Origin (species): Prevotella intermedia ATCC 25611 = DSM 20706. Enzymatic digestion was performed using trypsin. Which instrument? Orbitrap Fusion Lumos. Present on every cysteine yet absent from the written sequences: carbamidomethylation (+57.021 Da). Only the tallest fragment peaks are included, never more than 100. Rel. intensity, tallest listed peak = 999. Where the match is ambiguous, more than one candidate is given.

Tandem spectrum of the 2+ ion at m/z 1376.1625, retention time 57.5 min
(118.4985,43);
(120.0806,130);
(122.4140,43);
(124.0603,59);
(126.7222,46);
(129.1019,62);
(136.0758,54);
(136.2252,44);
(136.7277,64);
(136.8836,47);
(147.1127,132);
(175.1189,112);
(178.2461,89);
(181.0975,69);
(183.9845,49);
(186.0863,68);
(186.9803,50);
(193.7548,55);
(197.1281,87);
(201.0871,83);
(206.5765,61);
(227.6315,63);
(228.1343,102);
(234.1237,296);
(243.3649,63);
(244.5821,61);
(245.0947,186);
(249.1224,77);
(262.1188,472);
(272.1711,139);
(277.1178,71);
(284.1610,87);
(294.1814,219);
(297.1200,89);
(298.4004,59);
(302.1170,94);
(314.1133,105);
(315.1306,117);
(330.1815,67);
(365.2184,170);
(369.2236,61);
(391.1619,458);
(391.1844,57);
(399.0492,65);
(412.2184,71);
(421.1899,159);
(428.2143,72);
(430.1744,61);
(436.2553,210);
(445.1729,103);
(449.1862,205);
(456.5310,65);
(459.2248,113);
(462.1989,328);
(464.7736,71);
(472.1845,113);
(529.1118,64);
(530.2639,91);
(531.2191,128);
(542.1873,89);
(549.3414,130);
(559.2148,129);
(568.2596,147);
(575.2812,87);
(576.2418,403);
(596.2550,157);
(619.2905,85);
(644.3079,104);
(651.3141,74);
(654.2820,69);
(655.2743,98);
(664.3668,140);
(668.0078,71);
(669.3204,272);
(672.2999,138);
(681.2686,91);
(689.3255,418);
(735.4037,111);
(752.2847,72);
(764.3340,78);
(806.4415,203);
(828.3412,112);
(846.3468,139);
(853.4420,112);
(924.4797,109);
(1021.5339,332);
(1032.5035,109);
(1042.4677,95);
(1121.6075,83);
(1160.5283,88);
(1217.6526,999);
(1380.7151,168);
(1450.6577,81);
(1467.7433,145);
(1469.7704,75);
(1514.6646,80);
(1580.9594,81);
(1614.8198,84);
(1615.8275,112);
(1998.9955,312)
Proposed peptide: NFEANIPM[Oxidation]GFFSYPVSQAADIAAFK
Match confidence: 99%
Other possibilities: none close
Backbone bonds with an ion: 18 of 24; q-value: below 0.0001; Order taken from the database: N1-F2, P7-F10, P14-V15, S16-Q17
Annotation: 120.0806 -> immonium F, 129.1019 -> y1-H2O, 136.0758 -> immonium Y, 147.1127 -> y1, 186.0863 -> int AN, 197.1281 -> int PV, 201.0871 -> int EA, 228.1343 -> int NI, 234.1237 -> a2, 245.0947 -> b2-NH3, 249.1224 -> int FE-CO, 262.1188 -> b2, 277.1178 -> int FE, 284.1610 -> int PVS, 294.1814 -> y2, 297.1200 -> int EAN-H2O, 302.1170 -> int PM[Oxidation]G, 315.1306 -> int EAN, 365.2184 -> y3, 391.1619 -> b3, 412.2184 -> int PVSQ, 428.2143 -> int EANI, 436.2553 -> y4, 445.1729 -> b4-NH3, 449.1862 -> int PM[Oxidation]GF, 462.1989 -> b4, 549.3414 -> y5, 559.2148 -> b5-NH3, 576.2418 -> b5, 596.2550 -> int PM[Oxidation]GFF, 664.3668 -> y6, 672.2999 -> b6-NH3, 689.3255 -> b6, 735.4037 -> y7, 806.4415 -> y8, 1021.5339 -> y10, 1217.6526 -> y12, 1380.7151 -> y13, 1467.7433 -> y14, 1614.8198 -> y15, 1615.8275 -> y15 13C, 1998.9955 -> y19-CH4SO